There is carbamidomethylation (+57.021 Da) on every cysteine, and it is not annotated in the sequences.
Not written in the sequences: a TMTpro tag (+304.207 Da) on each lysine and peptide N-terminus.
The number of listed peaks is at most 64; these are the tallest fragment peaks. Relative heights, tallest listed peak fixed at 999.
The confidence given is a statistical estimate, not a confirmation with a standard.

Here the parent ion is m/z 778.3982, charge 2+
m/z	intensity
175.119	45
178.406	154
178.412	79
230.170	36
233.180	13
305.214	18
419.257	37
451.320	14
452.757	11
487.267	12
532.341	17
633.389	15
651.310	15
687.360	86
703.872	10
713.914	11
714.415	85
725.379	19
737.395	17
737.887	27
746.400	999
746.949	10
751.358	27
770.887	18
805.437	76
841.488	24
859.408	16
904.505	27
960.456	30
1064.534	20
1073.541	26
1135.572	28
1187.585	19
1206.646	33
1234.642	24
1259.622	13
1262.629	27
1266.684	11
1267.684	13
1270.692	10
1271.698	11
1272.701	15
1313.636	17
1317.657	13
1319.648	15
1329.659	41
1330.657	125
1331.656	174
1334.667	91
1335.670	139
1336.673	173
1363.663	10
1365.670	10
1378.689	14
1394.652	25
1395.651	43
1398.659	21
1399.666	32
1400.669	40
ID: NLTGDVCAVM[Oxidation]R
Certainty: 90%
Modifications: oxidation on M10
Precursor error: -0.0 ppm
Intensity explained: 48%
Cleavages seen: 9 of 10
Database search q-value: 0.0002
Source protein: SWI/SNF complex subunit SMARCC1 (SMARCC1, Q92922)
Protein positions: 514-524
Taxon: Homo sapiens
Observed mass: 1554.782 Da
Order not fixed by the main ion series: G4-D5
Fragment annotation: 175.12 (y1); 305.21 (whole tag); 419.26 (b1); 532.34 (b2); 633.39 (b3); 687.36 (y6-CH4SO); 746.40 (precursor-CH4SO++); 751.36 (y6); 805.44 (b5); 859.41 (y8-CH4SO); 904.51 (b6); 960.46 (y9-CH4SO); 1064.53 (b7); 1073.54 (y10-CH4SO); 1135.57 (b8); 1206.65 (a9); 1234.64 (b9); 1363.66 (b10-H2O)

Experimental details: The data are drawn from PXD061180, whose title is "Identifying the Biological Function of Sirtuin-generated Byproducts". Sampled organism(s): Homo sapiens. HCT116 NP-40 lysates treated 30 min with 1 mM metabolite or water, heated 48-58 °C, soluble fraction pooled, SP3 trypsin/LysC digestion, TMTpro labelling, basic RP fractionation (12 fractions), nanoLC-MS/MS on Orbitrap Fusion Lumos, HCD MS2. The sample: strain: HCT116; material: cell lysate; extract: soluble fraction after 48-58 °C heat gradient; multiplexed treatments: water control, O-acetyl-ADP-ribose, ADP-ribose, nicotinamide, NAD, AMP (1 mM each). Digestion of the proteins employed trypsin. Fragment spectra were generated by HCD and measured on Orbitrap Fusion Lumos.